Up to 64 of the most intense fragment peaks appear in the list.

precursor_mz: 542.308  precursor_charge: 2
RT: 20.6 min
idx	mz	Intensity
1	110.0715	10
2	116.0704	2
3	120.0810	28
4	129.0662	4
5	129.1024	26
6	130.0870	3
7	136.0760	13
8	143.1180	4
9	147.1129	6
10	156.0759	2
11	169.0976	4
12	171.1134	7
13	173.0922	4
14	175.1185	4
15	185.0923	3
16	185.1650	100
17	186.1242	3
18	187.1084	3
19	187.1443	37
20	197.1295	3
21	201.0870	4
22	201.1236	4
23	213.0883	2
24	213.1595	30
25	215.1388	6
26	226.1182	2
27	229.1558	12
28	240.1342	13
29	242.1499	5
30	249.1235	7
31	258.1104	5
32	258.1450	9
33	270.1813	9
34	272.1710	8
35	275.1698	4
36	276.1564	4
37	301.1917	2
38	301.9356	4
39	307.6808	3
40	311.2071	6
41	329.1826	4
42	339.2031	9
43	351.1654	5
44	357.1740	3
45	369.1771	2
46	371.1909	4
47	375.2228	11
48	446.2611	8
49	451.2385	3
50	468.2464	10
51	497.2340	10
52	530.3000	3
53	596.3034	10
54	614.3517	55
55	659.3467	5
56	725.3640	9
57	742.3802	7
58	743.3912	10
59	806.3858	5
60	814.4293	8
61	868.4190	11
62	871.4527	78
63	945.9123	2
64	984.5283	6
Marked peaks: 129.07 [int. GA]; 129.10 [y1-H2O]; 130.09 [y1-NH3]; 143.12 [int. LG-CO]; 147.11 [y1]; 169.10 [int. PA]; 171.11 [int. LG]; 173.09 [int. AE-CO]; 185.17 [a2]; 201.09 [int. AE]; 213.16 [b2]; 240.13 [int. PAA]; 242.15 [int. LGA]; 258.11 [int. GAE]; 258.15 [y2-H2O]; 270.18 [b3]; 276.16 [y2]; 307.68 [y6++]; 339.20 [int. PAAV]; 369.18 [int. AEPA]; 371.19 [int. LGAE]; 375.22 [y3]; 446.26 [y4]; 468.25 [int. PAAVE]; 614.35 [y6]; 743.39 [y7]; 814.43 [y8]; 871.45 [y9]; 984.53 [y10]
What it could be: {"VLGAEPAAVEK": "near certain, 99%"}
Share of listed intensity explained: 64%
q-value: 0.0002
Neutral mass: 1082.601 Da
Residues the ladder does not order: P6-A7

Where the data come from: Digestion: trypsin. MS instrument: Q Exactive | fragmentation: HCD.